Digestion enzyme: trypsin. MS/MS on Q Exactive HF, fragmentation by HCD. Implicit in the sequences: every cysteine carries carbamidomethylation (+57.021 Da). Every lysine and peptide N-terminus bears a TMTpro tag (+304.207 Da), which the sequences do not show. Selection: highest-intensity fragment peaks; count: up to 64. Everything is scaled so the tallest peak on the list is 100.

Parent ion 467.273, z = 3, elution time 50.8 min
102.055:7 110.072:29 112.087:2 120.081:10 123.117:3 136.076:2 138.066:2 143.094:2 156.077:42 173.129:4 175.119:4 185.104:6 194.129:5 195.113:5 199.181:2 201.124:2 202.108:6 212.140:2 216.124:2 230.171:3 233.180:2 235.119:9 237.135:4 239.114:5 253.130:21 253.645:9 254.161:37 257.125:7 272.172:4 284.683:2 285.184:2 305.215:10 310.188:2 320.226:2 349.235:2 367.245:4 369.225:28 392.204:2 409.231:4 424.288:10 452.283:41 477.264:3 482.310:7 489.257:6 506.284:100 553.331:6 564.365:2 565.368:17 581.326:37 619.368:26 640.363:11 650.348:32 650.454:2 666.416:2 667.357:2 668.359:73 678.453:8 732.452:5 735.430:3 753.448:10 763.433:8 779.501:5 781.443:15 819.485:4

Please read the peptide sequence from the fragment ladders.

The precursor sits at m/z 467.273 with charge 3+, so the neutral mass is 1398.797 Da.

The y series goes from the C-terminus, and its starting value is water plus a proton (19.018):
y1 156.077: +137.059 = H
y2 253.130: +97.053 = P
y3 409.231: +156.101 = R
y4 506.284: +97.053 = P
y5 619.368: +113.084 = L/I
y6 732.452: +113.084 = L/I
y7 819.485: +87.033 = S
What remains between the final y ion and the whole peptide (MH+)? 580.32 = a gap that fits E + F, after taking off the terminal +304.21 (order open)

We read the b series from the N-terminus, starting from a proton (1.007):
b1 452.283: +451.276 = F with the terminal +304.21
b2 581.326: +129.043 = E
b3 668.359: +87.033 = S
b4 781.443: +113.084 = L/I

Matched to FESILPRPH, 1398.794 Da calc. Telling L from I takes more than these masses.

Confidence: 0.99
Fragment matches: 102.055 immonium E, 110.072 immonium H, 112.087 immonium R-NH3, 120.081 immonium F, 138.066 y1-H2O, 156.077 y1, 173.129 internal SI-CO, 201.124 internal SI, 235.119 y2-H2O, 253.130 y2, 253.645 y4^2+, 254.161 internal PR, 305.215 whole tag, 310.188 y5^2+, 367.245 internal LPR, 392.204 y3-NH3, 409.231 y3, 424.288 a1, 452.283 b1, 489.257 y4-NH3, 506.284 y4, 553.331 a2, 581.326 b2, 619.368 y5, 640.363 a3, 650.348 b3-H2O, 668.359 b3, 732.452 y6, 753.448 a4, 763.433 b4-H2O, 781.443 b4, 819.485 y7